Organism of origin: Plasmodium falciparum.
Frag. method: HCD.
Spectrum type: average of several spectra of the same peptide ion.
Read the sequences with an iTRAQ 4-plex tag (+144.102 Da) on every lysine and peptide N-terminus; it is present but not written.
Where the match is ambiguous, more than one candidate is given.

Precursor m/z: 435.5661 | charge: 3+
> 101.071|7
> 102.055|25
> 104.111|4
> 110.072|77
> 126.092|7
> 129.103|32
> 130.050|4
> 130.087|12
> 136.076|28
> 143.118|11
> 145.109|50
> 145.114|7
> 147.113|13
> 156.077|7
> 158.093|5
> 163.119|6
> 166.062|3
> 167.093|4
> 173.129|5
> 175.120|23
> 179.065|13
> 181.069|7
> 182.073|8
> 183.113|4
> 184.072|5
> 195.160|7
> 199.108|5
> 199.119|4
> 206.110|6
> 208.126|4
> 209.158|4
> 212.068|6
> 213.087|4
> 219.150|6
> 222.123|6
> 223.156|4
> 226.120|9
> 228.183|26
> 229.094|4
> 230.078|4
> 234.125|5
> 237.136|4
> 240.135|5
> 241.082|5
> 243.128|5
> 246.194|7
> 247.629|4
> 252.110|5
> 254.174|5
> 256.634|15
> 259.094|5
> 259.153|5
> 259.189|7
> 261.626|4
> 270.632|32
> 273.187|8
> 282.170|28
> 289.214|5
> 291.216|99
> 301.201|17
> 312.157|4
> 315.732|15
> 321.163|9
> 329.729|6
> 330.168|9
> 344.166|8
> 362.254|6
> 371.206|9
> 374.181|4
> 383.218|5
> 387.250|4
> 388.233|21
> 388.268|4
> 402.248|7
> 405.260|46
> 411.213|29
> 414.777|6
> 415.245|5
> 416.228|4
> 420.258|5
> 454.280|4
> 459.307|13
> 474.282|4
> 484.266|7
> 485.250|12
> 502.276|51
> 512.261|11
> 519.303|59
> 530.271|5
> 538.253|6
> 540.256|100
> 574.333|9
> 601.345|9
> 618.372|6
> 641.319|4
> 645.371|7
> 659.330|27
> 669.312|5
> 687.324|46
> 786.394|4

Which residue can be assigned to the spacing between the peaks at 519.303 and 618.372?
Peak-to-peak difference 99.069; matches valine (V), residue mass 99.068.

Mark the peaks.
291.216 [y1], 405.260 [y2], 519.303 [y3], 618.372 [y4], 282.170 [b1], 411.213 [b2], 206.110 [b2^2], 540.256 [b3], 270.632 [b3^2], 687.324 [b4], 344.166 [b4^2], 786.394 [b5], 387.250 [y2-H2O], 388.233 [y2-NH3], 502.276 [y3-NH3], 601.345 [y4-NH3], 261.626 [b3-H2O^2], 669.312 [b4-H2O], 254.174 [a1], 659.330 [a4], 229.094 [internal NN], 241.082 [internal EE-H2O], 259.094 [internal EE], 102.055 [imm(E)], 110.072 [imm(H)], 145.109 [tag ion]

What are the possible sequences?
HEEFVNNK - 99%

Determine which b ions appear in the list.
b1, b2, b3, b4 and b5.